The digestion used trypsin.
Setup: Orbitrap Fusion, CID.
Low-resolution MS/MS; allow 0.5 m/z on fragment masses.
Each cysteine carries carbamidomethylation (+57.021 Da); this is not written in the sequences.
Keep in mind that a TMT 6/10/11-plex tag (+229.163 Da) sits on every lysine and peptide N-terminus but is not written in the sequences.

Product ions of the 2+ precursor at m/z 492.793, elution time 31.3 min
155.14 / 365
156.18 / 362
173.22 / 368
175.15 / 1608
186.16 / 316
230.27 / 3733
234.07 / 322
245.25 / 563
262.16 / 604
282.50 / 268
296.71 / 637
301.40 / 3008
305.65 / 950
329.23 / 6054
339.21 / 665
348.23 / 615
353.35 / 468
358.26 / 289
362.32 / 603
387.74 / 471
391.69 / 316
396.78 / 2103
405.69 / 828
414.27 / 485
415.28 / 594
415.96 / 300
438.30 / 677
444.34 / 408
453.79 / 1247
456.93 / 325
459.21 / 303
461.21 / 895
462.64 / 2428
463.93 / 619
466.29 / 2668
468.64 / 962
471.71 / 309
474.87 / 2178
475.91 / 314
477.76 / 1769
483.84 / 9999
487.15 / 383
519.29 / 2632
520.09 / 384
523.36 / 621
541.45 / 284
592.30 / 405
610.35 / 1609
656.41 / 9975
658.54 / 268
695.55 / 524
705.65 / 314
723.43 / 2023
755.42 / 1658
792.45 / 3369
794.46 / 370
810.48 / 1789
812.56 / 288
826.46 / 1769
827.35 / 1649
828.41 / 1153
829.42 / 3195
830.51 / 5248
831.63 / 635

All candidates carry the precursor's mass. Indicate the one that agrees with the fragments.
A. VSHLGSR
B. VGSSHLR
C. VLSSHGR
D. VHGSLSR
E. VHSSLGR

Chosen: D (VHGSLSR). Count the b and y ions that match: 9 for A, 5 for B, 5 for C, 14 for D and 7 for E.

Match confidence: 99%
Fragment ions: 175.15 y_1+, 262.16 y_2+, 519.29 y_5+, 656.41 y_6+, 329.23 b_1+, 466.29 b_2+, 523.36 b_3+, 610.35 b_4+, 305.65 b_4++, 723.43 b_5+, 810.48 b_6+, 358.26 y_3-NH3+, 444.34 y_4-H2O+, 592.30 b_4-H2O+, 792.45 b_6-H2O+, 301.40 a_1+, 438.30 a_2+, 483.84 prec-H2O++